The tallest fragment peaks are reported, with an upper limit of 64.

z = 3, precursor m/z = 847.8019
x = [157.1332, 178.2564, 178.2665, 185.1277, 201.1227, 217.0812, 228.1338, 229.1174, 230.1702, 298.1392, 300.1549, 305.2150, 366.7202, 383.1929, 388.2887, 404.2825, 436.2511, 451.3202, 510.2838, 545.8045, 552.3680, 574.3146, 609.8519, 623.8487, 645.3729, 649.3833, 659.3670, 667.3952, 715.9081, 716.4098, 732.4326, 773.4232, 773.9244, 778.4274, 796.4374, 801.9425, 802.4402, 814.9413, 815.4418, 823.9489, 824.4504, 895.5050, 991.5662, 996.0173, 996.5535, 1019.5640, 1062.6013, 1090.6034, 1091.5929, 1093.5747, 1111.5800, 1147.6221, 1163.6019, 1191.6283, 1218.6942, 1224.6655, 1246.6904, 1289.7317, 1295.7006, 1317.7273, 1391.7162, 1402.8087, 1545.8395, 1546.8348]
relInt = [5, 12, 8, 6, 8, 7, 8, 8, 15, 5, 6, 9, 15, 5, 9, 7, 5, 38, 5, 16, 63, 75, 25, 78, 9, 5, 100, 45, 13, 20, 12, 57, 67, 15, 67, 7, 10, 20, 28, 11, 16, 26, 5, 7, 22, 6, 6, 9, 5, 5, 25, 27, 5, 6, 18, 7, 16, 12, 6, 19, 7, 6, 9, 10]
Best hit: [+304.2071]-VRGDVGMAGVAIDTVEDTK[+304.2071]
Estimated confidence: near certain
Modifications: a TMTpro tag on the N-terminus and a TMTpro tag on K19
Molecular formula: C96[13C]14H187N25[15N]4O36S
Monoisotopic mass: 2540.3765 Da
Mass error: +2.9 ppm
Bond coverage: 14 of 18
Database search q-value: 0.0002
Protein: Methylmalonyl-CoA mutase, mitochondrial (Mmut, P16332)
Residues: 151-169
Organism: Mus musculus
Observed mass: 2540.384 Da
Fragment ions:
mz,ion
659.3670,b11++
623.8487,b10++
574.3146,b9++
796.4374,y4+
773.9244,b13++ isotope
552.3680,y2+
773.4232,b13++
667.3952,y3+
451.3202,y1+
815.4418,b14-H2O++ isotope
1147.6221,b9+
895.5050,y5+
1111.5800,y7+
996.5535,y6+
814.9413,b14-H2O++
716.4098,b12++ isotope
1317.7273,b11+
1218.6942,a10+
545.8045,b8++
1246.6904,b10+
824.4504,b14++ isotope
778.4274,y4-H2O+
366.7202,b4++
715.9081,b12++
1289.7317,a11+
732.4326,b4+
823.9489,b14++
1546.8348,b13+ isotope
1090.6034,b8+
1545.8395,b13+
305.2150,tag ion
228.1338,int(AGV)
201.1227,int(TV)
229.1174,int(ID)
217.0812,int(DT)
1224.6655,y8+
404.2825,b1+
185.1277,int(AI)
1062.6013,a8+
1295.7006,y9+
1019.5640,b7+
300.1549,int(AID)
157.1332,int(AI-CO)
1093.5747,y7-H2O+
991.5662,a7+
649.3833,y3-H2O+
436.2511,b6-NH3++
510.2838,b7++

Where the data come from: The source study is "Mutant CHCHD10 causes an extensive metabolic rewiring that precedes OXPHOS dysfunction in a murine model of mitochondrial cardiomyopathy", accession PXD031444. In terms of species, the sample is from Mus musculus. Sample conditions: material: heart. The peptides come from proteins digested with trypsin. Fragmentation: HCD; instrument: Orbitrap Fusion Lumos.